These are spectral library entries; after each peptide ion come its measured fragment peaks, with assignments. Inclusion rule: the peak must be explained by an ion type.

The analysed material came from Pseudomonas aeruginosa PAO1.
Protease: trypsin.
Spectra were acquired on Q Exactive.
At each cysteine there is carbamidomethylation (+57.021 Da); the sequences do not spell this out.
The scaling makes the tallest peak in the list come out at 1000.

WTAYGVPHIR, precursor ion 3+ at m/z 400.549
- '86.097': 961 "Imm-L/I"
- '110.071': 157 "Imm-H"
- '136.076': 580 "Imm-Y"
- '159.092': 620 "Imm-W"
- '175.119': 315 "y1"
- '235.118': 101 "int(PH)"
- '261.660': 405 "y4++"
- '292.129': 117 "int(AYG)"
- '425.262': 152 "y3"
- '522.314': 1000 "y4"
- '678.404': 365 "y6"
- '841.467': 144 "y7"
ID confidence: 0.99

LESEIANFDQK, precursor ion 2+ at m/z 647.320
- '102.055': 143 "Imm-E"
- '120.081': 68 "Imm-F"
- '129.102': 233 "y1-H2O"
- '147.113': 153 "y1"
- '189.087': 64 "int(ES-CO)"
- '215.139': 1000 "a2"
- '217.081': 224 "int(ES)"
- '225.123': 74 "b2-H2O"
- '243.134': 645 "b2"
- '257.161': 68 "y2-H2O"
- '258.144': 159 "y2-NH3"
- '275.171': 141 "y2"
- '312.153': 75 "b3-H2O"
- '330.165': 207 "b3"
- '390.196': 174 "y3"
- '441.198': 75 "b4-H2O"
- '459.207': 79 "b4"
- '537.265': 153 "y4"
- '651.312': 273 "y5"
- '722.346': 601 "y6"
- '835.427': 274 "y7"
- '964.473': 56 "y8"
- '1051.501': 655 "y9"
ID confidence: 0.99